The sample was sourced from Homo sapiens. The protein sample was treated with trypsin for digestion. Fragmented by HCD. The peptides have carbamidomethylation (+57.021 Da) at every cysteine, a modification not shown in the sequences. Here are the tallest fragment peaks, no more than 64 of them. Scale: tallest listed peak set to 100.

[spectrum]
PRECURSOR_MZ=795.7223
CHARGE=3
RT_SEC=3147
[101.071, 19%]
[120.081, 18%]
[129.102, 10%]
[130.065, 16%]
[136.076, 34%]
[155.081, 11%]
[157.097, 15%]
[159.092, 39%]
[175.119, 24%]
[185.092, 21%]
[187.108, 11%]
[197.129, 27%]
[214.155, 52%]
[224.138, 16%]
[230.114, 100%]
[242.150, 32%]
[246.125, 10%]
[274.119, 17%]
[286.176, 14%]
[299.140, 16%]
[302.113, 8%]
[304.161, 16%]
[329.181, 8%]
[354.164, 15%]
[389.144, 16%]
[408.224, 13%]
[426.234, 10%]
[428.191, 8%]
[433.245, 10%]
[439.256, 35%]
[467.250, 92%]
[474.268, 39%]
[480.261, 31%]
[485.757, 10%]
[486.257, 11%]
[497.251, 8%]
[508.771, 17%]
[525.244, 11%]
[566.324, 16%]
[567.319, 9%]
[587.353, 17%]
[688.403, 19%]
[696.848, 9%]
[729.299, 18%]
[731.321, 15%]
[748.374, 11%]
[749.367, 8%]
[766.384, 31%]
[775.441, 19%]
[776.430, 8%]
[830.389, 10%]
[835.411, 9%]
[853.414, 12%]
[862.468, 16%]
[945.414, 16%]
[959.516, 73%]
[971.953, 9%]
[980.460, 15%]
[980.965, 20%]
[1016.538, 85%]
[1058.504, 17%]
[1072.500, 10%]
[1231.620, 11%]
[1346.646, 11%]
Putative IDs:
  QLPSPGWSWDSQGPSSTLGLER | 99%
Matched intensity: 61% | Source protein: Pseudouridylate synthase TRUB2, mitochondrial (TRUB2, O95900) | Species: Homo sapiens
Fragment matches: 1016.538 (y10) | 959.516 (y9) | 214.155 (a2) | 159.092 (imm(W)) | 474.268 (y4) | 242.150 (b2) | 766.384 (b7) | 480.261 (y9^2) | 175.119 (y1) | 185.092 (internal PS) | 980.965 (y18^2 iso1) | 688.403 (y6) | 101.071 (a1) | 775.441 (y7) | 729.299 (internal PGWSWD) | 274.119 (internal WS) | 587.353 (y5) | 508.771 (y10^2) | 389.144 (internal SWD) | 862.468 (y8) | 304.161 (y2) | 224.138 (b2-H2O) | 157.097 (internal PS-CO) | 980.460 (y18^2) | 408.224 (b4-H2O) | 853.414 (b8) | 155.081 (internal PG) | 525.244 (internal PSPGW) | 1231.620 (y12) | 1346.646 (y13) | 486.257 (internal PSSTL) | 748.374 (b7-H2O) | 426.234 (b4) | 246.125 (internal WS-CO) | 1072.500 (y20^2) | 835.411 (b8-H2O) | 971.953 (y18-NH3^2) | 749.367 (b7-NH3) | 302.113 (internal WD) | 428.191 (internal SPGW)